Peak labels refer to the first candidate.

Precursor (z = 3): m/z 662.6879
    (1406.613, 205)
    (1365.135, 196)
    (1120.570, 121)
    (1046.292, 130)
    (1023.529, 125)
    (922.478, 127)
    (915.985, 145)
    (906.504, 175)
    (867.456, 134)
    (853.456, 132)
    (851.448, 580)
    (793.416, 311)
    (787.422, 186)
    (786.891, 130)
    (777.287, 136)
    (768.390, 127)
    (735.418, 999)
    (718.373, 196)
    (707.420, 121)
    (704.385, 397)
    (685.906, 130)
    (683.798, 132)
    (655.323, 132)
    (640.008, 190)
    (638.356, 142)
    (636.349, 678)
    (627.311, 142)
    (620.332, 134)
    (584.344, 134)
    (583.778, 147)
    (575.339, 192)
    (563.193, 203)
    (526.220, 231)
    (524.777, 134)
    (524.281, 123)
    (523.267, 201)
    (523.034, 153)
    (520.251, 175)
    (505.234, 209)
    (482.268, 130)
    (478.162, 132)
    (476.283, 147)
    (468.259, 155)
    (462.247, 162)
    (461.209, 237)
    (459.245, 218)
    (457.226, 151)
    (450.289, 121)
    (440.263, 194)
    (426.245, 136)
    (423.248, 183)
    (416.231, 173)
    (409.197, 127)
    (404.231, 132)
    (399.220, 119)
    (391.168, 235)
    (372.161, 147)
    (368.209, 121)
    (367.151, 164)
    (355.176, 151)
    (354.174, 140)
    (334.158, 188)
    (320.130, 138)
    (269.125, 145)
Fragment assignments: y5 at 575.339 | y6 +E at 704.385 | y7 +F at 851.448 | y8 +A at 922.478 | y9 +T at 1023.529 | b3 +WPA at 355.176 | b4 +L at 468.259 | b6 +PA at 636.349 | b7 +V at 735.418 | a4 at 440.263 | a7 at 707.420 | int AVID at 399.220 | int EDLV at 457.226
Peptide: WPALPAVIDTAFEDLVTK (0.98)
PTMs: none; Molecular formula: C94H144N20O27; Calculated monoisotopic mass: 1985.0510 Da; Mass error: -4.6 ppm; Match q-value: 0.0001; Source protein: Matrix metalloproteinase-9 (LOC110492670, A0A8C7PBU9); Order not fixed by the main ion series: W1-A3, P5-A6, I8-D9, D14-K18

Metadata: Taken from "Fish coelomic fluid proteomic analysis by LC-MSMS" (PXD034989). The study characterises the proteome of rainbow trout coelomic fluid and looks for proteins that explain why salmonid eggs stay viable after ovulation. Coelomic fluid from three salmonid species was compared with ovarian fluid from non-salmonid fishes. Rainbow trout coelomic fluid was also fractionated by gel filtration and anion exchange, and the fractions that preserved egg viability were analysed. Proteins were digested with trypsin. Measurements were performed with timsTOF Pro as the instrument.